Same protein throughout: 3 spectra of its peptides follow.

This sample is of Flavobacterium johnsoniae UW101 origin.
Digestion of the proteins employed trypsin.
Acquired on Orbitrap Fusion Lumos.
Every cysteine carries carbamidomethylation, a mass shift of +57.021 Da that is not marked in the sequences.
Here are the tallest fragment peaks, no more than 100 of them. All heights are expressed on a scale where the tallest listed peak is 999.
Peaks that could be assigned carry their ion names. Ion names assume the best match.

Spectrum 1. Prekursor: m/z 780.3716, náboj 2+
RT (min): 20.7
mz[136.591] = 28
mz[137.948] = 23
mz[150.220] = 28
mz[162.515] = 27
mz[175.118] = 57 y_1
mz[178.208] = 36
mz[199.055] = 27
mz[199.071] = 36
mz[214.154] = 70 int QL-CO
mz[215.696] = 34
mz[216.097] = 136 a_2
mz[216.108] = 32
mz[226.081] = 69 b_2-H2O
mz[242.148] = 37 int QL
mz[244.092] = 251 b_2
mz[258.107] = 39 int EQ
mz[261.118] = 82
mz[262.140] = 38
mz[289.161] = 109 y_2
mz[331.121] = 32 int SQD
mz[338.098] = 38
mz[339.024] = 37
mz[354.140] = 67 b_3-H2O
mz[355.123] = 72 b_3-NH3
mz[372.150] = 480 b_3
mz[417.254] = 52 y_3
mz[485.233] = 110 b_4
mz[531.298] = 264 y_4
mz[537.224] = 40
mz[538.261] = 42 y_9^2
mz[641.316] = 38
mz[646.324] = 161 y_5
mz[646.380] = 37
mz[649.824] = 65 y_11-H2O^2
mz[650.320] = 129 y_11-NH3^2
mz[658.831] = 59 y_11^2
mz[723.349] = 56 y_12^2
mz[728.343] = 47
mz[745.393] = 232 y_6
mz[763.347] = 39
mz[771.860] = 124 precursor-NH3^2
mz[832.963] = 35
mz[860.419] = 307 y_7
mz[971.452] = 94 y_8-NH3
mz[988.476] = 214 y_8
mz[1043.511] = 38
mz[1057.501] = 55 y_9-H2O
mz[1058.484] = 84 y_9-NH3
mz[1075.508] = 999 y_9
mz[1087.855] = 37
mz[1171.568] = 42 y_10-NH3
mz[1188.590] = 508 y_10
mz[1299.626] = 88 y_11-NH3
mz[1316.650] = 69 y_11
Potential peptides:
* NEQLSQDVDNKNR 99%

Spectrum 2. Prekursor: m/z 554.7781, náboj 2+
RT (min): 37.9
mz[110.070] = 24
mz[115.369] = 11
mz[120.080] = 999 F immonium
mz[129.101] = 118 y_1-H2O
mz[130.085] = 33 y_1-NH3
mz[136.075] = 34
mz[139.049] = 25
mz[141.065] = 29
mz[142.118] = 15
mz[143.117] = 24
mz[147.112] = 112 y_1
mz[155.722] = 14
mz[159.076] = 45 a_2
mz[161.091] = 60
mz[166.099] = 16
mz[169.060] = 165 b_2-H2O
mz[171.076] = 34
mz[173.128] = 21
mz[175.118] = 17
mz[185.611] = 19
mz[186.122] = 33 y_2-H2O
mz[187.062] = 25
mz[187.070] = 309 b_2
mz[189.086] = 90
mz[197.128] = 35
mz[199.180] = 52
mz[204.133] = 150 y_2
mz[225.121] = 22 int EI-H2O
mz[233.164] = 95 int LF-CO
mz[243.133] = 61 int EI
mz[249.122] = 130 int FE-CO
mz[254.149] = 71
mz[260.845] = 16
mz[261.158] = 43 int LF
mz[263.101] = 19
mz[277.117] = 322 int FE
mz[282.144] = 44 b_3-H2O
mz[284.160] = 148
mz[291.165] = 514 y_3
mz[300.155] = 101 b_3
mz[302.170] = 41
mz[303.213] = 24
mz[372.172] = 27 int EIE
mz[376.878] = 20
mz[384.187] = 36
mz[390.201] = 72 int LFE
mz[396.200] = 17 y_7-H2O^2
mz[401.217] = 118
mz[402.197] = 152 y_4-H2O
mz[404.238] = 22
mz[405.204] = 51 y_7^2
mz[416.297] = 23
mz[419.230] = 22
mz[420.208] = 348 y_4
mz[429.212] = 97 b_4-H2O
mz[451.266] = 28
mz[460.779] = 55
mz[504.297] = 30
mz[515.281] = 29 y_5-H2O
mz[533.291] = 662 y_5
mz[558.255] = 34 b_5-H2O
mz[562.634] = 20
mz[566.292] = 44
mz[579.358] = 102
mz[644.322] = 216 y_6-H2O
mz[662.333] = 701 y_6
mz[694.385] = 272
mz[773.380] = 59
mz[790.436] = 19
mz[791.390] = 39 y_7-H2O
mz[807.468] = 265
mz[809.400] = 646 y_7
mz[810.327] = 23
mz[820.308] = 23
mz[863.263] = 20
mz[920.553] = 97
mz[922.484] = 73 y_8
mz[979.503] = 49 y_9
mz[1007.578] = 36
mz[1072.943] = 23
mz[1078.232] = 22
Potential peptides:
* EGLFEIESGK 99%
Probably co-isolated: TSLLDYIRK (2+, m/z 554.82): 189.086 = b_2, 302.170 = b_3, 303.213 = y_2, 416.297 = y_3, 579.358 = y_4, 694.385 = y_5, 807.468 = y_6, 920.553 = y_7, 1007.578 = y_8

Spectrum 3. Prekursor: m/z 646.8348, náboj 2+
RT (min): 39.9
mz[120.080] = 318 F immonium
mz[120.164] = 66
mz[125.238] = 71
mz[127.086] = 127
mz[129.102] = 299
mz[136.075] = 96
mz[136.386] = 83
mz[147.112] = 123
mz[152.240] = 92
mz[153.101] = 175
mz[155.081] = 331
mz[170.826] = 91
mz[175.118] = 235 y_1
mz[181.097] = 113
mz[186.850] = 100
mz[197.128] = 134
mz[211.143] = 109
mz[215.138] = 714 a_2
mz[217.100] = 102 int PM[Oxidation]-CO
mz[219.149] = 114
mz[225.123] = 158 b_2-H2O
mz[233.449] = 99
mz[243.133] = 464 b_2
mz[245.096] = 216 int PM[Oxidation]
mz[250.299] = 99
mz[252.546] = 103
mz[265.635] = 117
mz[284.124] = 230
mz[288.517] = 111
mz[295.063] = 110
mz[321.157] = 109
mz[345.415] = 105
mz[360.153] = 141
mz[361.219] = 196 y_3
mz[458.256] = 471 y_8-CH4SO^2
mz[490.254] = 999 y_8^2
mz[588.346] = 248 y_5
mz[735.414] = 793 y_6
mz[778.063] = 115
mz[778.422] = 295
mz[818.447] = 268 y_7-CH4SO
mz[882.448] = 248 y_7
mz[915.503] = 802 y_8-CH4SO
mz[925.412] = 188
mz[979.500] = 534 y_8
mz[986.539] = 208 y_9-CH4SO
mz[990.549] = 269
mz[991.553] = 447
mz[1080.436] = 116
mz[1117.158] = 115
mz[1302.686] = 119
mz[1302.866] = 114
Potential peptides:
* EIAPM[Oxidation]FNISVR 99%

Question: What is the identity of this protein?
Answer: Periplasmic ligand-binding sensor protein (Fjoh_2430, A5FH70).

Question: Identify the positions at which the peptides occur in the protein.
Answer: EGLFEIESGK (163-172), NEQLSQDVDNKNR (773-785), EIAPMFNISVR (880-890).

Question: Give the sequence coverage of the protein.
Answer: The sequence coverage is 34 of 918 residues, equal to 4%.